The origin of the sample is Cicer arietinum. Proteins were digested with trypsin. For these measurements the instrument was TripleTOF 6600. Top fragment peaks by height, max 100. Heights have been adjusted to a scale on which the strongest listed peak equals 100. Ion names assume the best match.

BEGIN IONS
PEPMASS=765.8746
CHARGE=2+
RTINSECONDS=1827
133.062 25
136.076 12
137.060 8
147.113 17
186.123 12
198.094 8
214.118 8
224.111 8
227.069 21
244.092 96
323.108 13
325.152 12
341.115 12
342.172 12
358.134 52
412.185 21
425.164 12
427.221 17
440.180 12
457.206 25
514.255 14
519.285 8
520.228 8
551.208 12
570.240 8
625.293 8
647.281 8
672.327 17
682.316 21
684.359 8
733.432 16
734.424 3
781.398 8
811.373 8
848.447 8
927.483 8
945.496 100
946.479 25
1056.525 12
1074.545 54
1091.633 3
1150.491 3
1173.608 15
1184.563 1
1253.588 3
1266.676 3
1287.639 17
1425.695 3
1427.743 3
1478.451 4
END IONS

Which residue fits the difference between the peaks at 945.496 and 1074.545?
Taking the difference yields 129.049, in agreement with glutamate (E), residue mass 129.043.

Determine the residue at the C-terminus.
It is lysine (K).

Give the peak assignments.
147.11 is y1+, 186.12 is int. NV-CO, 214.12 is int. NV, 227.07 is b2-NH3+, 244.09 is b2+, 341.12 is b3-NH3+, 358.13 is b3+, 440.18 is b4-NH3+, 457.21 is b4+, 519.29 is y4+, 733.43 is y6+, 848.45 is y7+, 927.48 is y8-H2O+, 945.50 is y8+, 1056.53 is y9-H2O+, 1074.55 is y9+, 1173.61 is y10+, 1287.64 is y11+

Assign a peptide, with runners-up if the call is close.
DQNVEPDTLSWVK
Confidence: 99%

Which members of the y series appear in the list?
y1, y4, y6, y7, y8, y9, y10 and y11.

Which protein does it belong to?
Prolyl endopeptidase (LOC101493325, A0A1S2Y9B1), residues 164 to 176.

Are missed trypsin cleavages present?
No, none.